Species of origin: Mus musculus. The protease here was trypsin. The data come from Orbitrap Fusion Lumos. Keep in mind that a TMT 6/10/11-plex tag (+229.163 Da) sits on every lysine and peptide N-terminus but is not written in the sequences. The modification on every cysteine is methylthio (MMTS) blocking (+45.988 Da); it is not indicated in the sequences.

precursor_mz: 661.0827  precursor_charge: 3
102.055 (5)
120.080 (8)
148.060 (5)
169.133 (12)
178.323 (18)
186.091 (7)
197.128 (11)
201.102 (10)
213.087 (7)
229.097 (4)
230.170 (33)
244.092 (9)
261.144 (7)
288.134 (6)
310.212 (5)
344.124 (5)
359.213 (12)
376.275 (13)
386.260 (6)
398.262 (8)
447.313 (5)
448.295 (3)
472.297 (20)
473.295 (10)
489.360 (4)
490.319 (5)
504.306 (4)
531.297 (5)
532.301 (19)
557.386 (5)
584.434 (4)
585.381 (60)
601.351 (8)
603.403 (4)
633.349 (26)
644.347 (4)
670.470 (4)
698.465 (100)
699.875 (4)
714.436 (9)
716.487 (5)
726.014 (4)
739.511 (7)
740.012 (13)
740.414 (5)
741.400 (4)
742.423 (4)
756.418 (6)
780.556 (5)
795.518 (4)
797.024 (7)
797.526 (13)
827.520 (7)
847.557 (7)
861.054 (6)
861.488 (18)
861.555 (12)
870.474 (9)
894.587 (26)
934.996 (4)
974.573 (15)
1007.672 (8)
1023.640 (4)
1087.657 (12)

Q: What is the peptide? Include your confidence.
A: ELLLPVLIKDQLE [confident]

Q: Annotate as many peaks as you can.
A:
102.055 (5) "immonium E"
120.080 (8) "?"
148.060 (5) "y1"
169.133 (12) "int(PV-CO)"
178.323 (18) "?"
186.091 (7) "?"
197.128 (11) "int(PV)"
201.102 (10) "?"
213.087 (7) "?"
229.097 (4) "?"
230.170 (33) "whole tag"
244.092 (9) "int(DQ)"
261.144 (7) "y2"
288.134 (6) "?"
310.212 (5) "int(LPV)"
344.124 (5) "?"
359.213 (12) "b1"
376.275 (13) "?"
386.260 (6) "?"
398.262 (8) "?"
447.313 (5) "?"
448.295 (3) "?"
472.297 (20) "b2"
473.295 (10) "int(KD)"
489.360 (4) "?"
490.319 (5) "?"
504.306 (4) "?"
531.297 (5) "?"
532.301 (19) "?"
557.386 (5) "a3"
584.434 (4) "int(LIK)"
585.381 (60) "b3"
601.351 (8) "int(KDQ)"
603.403 (4) "?"
633.349 (26) "?"
644.347 (4) "?"
670.470 (4) "a4"
698.465 (100) "b4"
699.875 (4) "?"
714.436 (9) "int(IKDQ)"
716.487 (5) "?"
726.014 (4) "?"
739.511 (7) "b9++"
740.012 (13) "b9++ iso1"
740.414 (5) "?"
741.400 (4) "?"
742.423 (4) "?"
756.418 (6) "?"
780.556 (5) "int(PVLIK)"
795.518 (4) "b5"
797.024 (7) "b10++"
797.526 (13) "b10++ iso1"
827.520 (7) "?"
847.557 (7) "?"
861.054 (6) "b11++"
861.488 (18) "y5"
861.555 (12) "b11++ iso1"
870.474 (9) "?"
894.587 (26) "b6"
934.996 (4) "?"
974.573 (15) "y6"
1007.672 (8) "b7"
1023.640 (4) "?"
1087.657 (12) "y7"